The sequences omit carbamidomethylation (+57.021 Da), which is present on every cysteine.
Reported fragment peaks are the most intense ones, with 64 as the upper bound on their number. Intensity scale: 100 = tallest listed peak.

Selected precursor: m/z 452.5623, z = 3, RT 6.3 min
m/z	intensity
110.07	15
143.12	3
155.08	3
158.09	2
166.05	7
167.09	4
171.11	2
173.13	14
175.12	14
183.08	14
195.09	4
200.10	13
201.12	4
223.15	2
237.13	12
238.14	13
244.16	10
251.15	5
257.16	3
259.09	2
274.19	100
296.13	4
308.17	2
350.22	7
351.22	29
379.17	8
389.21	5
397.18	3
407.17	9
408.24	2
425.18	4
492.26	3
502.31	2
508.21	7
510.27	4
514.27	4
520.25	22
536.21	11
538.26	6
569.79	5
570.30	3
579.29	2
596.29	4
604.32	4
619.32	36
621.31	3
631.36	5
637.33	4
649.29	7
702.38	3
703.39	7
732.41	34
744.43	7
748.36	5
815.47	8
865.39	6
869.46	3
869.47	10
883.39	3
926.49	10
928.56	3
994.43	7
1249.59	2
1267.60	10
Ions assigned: Imm-H (110.07), y1-NH3+ (158.09), y1+ (175.12), b2-NH3+ (183.08), b2+ (200.10), int(HL-CO) (223.15), int(HL) (251.15), y2-NH3+ (257.16), y2+ (274.19), int(TGH) (296.13), int(GHL) (308.17), int(HLV) (350.22), y3+ (389.21), int(ETGH) (425.18), y9++ (514.27), y4+ (520.25), y10-H2O++ (569.79), y5+ (619.32), y6+ (732.41), y7+ (869.47), y8+ (926.49), y11-NH3+ (1267.60)
Top hit: AQETGHLVMDVR
Assignment confidence: confident
Precursor error: -0.9 ppm
Share of listed intensity explained: 57%
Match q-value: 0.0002
Measured neutral mass: 1354.665 Da

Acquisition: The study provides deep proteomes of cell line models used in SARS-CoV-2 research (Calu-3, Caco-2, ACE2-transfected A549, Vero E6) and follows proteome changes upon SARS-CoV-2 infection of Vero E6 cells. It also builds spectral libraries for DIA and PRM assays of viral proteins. The proteins underwent trypsin digestion. Instrument used: Orbitrap Fusion Lumos.